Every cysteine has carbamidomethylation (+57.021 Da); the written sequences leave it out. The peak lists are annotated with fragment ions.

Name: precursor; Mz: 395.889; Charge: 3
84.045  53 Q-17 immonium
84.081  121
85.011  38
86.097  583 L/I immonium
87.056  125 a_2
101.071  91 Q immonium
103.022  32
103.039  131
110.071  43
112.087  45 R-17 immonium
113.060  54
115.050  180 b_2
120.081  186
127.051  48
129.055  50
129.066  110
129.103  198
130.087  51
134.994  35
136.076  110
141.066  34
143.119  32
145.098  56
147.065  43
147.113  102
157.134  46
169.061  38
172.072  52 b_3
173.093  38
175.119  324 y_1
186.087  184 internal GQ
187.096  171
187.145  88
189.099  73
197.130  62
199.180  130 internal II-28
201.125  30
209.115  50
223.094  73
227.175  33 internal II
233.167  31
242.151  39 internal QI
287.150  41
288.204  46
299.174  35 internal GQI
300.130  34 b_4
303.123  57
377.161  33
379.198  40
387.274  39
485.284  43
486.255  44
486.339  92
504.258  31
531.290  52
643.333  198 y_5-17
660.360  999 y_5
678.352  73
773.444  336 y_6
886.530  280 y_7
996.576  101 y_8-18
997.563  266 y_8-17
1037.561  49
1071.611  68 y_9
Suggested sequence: GGGQIIPTMRR
How sure: 99%
PTMs: none; Calculated monoisotopic mass: 1184.6448 Da; Matched intensity: 60%; Protein: Elongation factor 2 (EFT1, P32324); Position in protein: 701-711; Organism: Saccharomyces cerevisiae; Precursor neutral mass: 1184.645 Da; Residues the ladder does not order: P7-R10

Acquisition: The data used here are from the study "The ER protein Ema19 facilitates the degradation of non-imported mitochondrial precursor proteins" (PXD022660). The study's record names Chlamydomonas reinhardtii and Saccharomyces cerevisiae. Conditions of this sample: material: cell lysate; medium: full medium with 2% glucose; extract: GFP-Trap co-immunoprecipitation, on-bead tryptic digest. Proteins were subjected to digestion with trypsin. Analysis was carried out on Q Exactive HF. The software merged each recognised isotope cluster into one peak at charge 1.